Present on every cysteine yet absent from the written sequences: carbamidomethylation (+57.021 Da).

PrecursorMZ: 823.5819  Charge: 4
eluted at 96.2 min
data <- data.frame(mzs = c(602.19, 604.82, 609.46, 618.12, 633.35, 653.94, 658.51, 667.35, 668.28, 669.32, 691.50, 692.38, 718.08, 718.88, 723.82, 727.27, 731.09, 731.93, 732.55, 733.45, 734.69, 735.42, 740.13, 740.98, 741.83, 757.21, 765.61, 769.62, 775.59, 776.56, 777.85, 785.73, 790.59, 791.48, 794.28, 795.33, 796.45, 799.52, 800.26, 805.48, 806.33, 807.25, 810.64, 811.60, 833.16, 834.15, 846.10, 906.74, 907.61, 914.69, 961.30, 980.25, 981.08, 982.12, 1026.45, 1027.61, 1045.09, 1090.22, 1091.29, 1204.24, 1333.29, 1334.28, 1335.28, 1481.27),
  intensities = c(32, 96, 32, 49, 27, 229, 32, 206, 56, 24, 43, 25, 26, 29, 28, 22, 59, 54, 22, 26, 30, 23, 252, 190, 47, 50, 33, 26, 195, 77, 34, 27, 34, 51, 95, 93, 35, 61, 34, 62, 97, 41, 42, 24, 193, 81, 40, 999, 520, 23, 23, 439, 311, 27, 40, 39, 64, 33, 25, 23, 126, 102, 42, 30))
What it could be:
1. GDM(ox)S(ph)DEDDENEFFDAPEIITMPENLGHK [0.99]
Modified residues: oxidation on M3 and phosphorylation on S4
Formula: C135H200N33O57PS2
Bond coverage: 13 of 27
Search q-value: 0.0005
Protein match: Oxysterol-binding protein 1 (Osbp, Q3B7Z2)
Position in protein: 346-373
Organism: Mus musculus
Residues whose order the peaks leave open: G1-D5, P16-I19, T20-M21, P22-K28
Marked peaks:
ion	m/z
y7	794.28
y9	1026.45
y13++	740.13
y14++	775.59
y15++	833.16
y16+++	604.82
y17++	980.25
y17+++	653.94
b5	602.19
b6	731.09
b7	846.10
b8	961.30
b9	1090.22
b10	1204.24
b11	1333.29
b11++	667.35
y16++ or b16-H3PO4++	906.74
b9 isotope	1091.29
b11 isotope	1334.28

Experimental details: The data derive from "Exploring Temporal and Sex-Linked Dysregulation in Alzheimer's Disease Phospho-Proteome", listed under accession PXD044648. Taxonomy: Mus musculus. Sample details: material: hippocampus; time: 9 months of age; extract: TiO2-enriched phosphopeptides. The protease used was trypsin. Fragment spectra were generated by CID and measured on LTQ Orbitrap Elite. Fragment m/z values are accurate only to about 0.5.